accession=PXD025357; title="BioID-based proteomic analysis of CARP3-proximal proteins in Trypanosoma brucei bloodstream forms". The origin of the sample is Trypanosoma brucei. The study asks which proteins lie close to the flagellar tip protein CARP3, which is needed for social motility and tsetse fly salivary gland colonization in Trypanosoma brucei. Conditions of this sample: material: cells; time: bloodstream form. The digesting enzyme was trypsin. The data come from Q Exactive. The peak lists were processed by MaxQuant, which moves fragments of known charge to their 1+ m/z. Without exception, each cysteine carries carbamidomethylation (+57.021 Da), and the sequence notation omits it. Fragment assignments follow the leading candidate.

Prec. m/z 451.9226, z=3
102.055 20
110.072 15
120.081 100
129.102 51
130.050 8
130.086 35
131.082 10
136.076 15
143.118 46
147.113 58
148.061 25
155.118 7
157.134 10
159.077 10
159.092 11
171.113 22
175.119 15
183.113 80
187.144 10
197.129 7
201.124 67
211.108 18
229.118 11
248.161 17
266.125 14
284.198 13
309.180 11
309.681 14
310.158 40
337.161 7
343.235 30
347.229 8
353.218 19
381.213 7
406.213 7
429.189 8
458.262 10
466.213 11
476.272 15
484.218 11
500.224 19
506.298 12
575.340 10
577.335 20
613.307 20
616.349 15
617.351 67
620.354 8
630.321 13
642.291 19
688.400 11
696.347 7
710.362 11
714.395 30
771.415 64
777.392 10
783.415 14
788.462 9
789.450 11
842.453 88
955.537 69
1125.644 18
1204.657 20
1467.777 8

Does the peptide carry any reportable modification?
The answer is no.

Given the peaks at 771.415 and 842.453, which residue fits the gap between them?
They sit 71.038 apart, and that matches alanine (A) (residue mass 71.037).

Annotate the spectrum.
a1 at 102.055, H immonium at 110.072, y1-18 at 129.102, y1-17 at 130.086, Y immonium at 136.076, y1 at 147.113, a2 at 201.124, b2-18 at 211.108, b2 at 229.118, int(AGH) at 266.125, int(GLL) at 284.198, int(AGHA) at 337.161, y3 at 343.235, b4-18 at 381.213, int(GHAY) at 429.189, y4 at 506.298, y5 at 577.335, y6 at 714.395, y7 at 771.415, y8 at 842.453, y9 at 955.537, y11 at 1125.644

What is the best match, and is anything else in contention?
EVGLLAGHAYPVK
Estimated probability: 99%
Other candidates: n/a

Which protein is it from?
Calpain, putative cysteine peptidase, Clan CA, family C2, putative (TB927.1.2120, Q4GZ09), residues 446 to 458.

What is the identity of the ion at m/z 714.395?
The peak at m/z 714.395 belongs to y6, i.e. the last 6 residues (HAYPVK), charge 1+.

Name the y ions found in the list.
y1, y3, y4, y5, y6, y7, y8, y9 and y11.